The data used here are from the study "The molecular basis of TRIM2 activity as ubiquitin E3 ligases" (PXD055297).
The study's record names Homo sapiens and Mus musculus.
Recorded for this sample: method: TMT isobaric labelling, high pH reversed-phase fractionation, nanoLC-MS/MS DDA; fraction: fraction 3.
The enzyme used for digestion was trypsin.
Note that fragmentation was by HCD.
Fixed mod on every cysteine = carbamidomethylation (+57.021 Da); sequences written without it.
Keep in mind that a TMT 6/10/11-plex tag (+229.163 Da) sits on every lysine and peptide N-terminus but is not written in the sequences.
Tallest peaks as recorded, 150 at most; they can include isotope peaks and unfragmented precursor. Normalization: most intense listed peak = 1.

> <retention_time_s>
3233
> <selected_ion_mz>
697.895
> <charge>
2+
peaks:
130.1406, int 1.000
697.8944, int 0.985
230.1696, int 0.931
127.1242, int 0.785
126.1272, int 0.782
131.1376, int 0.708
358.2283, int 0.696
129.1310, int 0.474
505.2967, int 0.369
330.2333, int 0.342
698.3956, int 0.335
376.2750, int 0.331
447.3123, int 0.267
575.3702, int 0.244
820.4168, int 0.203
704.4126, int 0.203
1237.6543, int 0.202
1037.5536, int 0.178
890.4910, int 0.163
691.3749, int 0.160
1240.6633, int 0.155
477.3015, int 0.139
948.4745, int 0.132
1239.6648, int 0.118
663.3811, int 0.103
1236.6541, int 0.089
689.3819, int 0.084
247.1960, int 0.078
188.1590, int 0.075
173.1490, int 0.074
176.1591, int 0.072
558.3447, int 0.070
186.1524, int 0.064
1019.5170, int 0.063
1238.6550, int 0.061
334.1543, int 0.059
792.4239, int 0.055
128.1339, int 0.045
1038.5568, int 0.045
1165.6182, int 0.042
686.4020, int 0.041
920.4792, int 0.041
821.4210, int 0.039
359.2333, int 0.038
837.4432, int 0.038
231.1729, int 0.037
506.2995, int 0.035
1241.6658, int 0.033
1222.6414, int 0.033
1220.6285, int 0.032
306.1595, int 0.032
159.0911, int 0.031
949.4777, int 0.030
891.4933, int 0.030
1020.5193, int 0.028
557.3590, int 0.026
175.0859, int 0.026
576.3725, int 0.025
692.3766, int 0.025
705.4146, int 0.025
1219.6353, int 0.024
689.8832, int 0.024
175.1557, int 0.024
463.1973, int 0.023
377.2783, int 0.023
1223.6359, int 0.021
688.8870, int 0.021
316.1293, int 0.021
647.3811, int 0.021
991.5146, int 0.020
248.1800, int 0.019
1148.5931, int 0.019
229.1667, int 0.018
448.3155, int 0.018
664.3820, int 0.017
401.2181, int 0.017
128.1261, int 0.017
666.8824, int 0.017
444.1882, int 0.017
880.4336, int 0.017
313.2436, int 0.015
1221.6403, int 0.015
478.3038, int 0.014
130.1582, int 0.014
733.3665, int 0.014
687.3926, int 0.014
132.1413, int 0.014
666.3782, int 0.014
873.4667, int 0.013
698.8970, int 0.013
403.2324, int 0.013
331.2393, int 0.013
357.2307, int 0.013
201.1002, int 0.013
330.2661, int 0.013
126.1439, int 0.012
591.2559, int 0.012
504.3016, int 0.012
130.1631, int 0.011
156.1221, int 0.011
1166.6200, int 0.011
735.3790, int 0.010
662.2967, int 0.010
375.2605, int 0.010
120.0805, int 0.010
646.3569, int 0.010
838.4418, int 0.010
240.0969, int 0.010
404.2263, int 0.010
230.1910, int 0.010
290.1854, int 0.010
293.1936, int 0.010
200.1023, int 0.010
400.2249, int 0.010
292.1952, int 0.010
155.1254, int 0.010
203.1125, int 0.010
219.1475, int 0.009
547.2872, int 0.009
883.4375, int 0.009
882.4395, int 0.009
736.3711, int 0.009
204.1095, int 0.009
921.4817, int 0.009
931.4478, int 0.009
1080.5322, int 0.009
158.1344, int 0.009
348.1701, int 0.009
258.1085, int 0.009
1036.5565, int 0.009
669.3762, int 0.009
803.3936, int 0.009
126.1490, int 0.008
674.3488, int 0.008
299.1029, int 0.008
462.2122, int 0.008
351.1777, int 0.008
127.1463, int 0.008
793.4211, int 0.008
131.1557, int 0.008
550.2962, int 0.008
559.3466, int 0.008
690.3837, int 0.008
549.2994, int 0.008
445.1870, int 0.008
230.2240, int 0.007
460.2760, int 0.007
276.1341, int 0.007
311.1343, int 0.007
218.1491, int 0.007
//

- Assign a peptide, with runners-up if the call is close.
  QFWEQAK, probability 99%

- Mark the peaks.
  130.1406 -> tag reporter; 697.8944 -> precursor 2+; 230.1696 -> whole tag; 127.1242 -> tag reporter; 126.1272 -> tag reporter; 131.1376 -> tag reporter; 358.2283 -> b1; 129.1310 -> tag reporter; 505.2967 -> b2; 330.2333 -> a1; 698.3956 -> precursor 2+ 13C; 376.2750 -> y1; 447.3123 -> y2; 575.3702 -> y3; 820.4168 -> b4; 704.4126 -> y4; 1037.5536 -> y6; 890.4910 -> y5; 691.3749 -> b3; 477.3015 -> a2; 948.4745 -> b5; 663.3811 -> a3; 689.3819 -> precursor-NH3 2+; 558.3447 -> y3-NH3; 1019.5170 -> b6; 334.1543 -> int FW; 792.4239 -> a4; 128.1339 -> tag reporter; 1038.5568 -> y6 13C; 686.4020 -> y4-H2O; 920.4792 -> a5; 821.4210 -> b4 13C; 359.2333 -> b1 13C; 231.1729 -> whole tag 13C; 506.2995 -> b2 13C; 306.1595 -> int FW-CO; 159.0911 -> W immonium; 949.4777 -> b5 13C; 891.4933 -> y5 13C; 1020.5193 -> b6 13C; 557.3590 -> y3-H2O; 576.3725 -> y3 13C; 692.3766 -> b3 13C; 705.4146 -> y4 13C; 689.8832 -> precursor-NH3 2+ 13C; 463.1973 -> int FWE; 377.2783 -> y1 13C; 688.8870 -> precursor-H2O 2+; 316.1293 -> int WE; 991.5146 -> a6; 448.3155 -> y2 13C; 664.3820 -> a3 13C; 128.1261 -> tag reporter; 444.1882 -> int WEQ; 478.3038 -> a2 13C; 687.3926 -> y4-NH3; 132.1413 -> tag reporter 13C; 873.4667 -> y5-NH3; 698.8970 -> precursor 2+ 13C2; 331.2393 -> a1 13C; 591.2559 -> int FWEQ; 120.0805 -> F immonium; 240.0969 -> int EQ-H2O; 200.1023 -> int QA; 921.4817 -> a5 13C; 931.4478 -> b5-NH3; 258.1085 -> int EQ; 803.3936 -> b4-NH3; 674.3488 -> b3-NH3; 793.4211 -> a4 13C; 559.3466 -> y3-NH3 13C; 690.3837 -> precursor-NH3 2+ 13C2; 445.1870 -> int FWE-H2O

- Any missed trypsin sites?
  There are none.